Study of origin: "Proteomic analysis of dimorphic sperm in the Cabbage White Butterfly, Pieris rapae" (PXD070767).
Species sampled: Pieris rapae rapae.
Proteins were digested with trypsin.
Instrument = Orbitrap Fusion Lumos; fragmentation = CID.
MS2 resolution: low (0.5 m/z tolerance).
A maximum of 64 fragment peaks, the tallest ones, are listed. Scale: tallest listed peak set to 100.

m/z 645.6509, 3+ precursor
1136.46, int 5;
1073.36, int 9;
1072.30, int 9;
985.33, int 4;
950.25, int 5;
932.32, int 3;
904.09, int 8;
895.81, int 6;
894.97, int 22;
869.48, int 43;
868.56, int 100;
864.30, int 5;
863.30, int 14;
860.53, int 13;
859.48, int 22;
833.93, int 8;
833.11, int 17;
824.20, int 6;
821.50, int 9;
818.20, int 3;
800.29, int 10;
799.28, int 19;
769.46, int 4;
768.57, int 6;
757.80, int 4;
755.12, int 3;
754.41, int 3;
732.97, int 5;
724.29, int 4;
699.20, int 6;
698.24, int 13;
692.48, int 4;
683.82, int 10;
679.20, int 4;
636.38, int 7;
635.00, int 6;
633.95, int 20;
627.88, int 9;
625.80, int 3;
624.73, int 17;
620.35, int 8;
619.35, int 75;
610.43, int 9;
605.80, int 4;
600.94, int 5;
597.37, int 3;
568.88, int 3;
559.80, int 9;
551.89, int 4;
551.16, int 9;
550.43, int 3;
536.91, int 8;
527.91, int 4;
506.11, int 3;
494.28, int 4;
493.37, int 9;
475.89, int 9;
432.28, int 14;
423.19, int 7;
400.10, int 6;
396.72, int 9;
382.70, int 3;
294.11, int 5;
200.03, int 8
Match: (cam)-AAAEAAHLASWTFQEFK (favoured, 80%); or another sequence or form (outside chance, 20%)
Neutral mass: 1933.931 Da
Peaks accounted for: 200.03 b2 | 294.11 y2 | 396.72 b8²⁺ | 400.10 b4 | 432.28 b9²⁺ | 475.89 b10²⁺ | 493.37 y7²⁺ | 536.91 y8²⁺ | 551.16 y4 | 559.80 b11-H2O²⁺ | 568.88 b11²⁺ | 610.43 b12-H2O²⁺ | 619.35 b12²⁺ | 679.20 b7 | 683.82 b13-H2O²⁺ | 698.24 y5 | 699.20 y5 isotope | 732.97 y12²⁺ | 799.28 y6 | 800.29 y6 isotope | 821.50 b15²⁺ | 833.11 y14²⁺ | 859.48 y15-H2O²⁺ | 863.30 b9 | 864.30 b9 isotope | 868.56 y15²⁺ | 894.97 b16²⁺ or y16-H2O²⁺ | 904.09 y16²⁺ | 932.32 b10-H2O | 950.25 b10 | 985.33 y7 | 1072.30 y8 | 1136.46 b11